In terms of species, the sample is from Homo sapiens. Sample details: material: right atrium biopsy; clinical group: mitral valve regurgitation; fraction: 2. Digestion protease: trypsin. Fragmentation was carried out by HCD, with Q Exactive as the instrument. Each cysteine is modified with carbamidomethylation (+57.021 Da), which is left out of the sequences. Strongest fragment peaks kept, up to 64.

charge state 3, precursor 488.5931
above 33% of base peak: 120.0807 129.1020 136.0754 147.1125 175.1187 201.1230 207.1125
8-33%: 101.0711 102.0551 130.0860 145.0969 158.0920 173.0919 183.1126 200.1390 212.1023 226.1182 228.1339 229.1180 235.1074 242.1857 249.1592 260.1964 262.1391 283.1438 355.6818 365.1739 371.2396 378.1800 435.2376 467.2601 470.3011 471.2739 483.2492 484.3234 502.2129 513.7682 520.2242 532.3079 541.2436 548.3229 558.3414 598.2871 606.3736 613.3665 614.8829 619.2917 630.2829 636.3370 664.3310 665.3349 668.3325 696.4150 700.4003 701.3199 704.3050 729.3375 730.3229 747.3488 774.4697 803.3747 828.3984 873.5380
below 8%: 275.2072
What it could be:
1) KNRETASELLM(+15.99)R (probable, 90%)
Mods: oxidation on M11 | Calculated monoisotopic mass: 1462.7562 Da | Error: +0.9 ppm | Share of listed intensity explained: 14% | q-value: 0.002 | Source protein: Spectrin beta chain, non-erythrocytic 1 (SPTBN1, Q01082) | Position in protein: 1259-1270
Peak assignments: 175.12 y1+ | 484.32 y4-CH4SO+ | 636.34 b11-H2O++ | 435.24 y3+ | 371.24 y3-CH4SO+ | 700.40 y6-CH4SO+ | 548.32 y4+ | 467.26 prec-CH4SO+++ | 668.33 y11++ | 226.12 b2-NH3+ | 102.06 imm. E | 613.37 y5-CH4SO+ | 158.09 y1-NH3+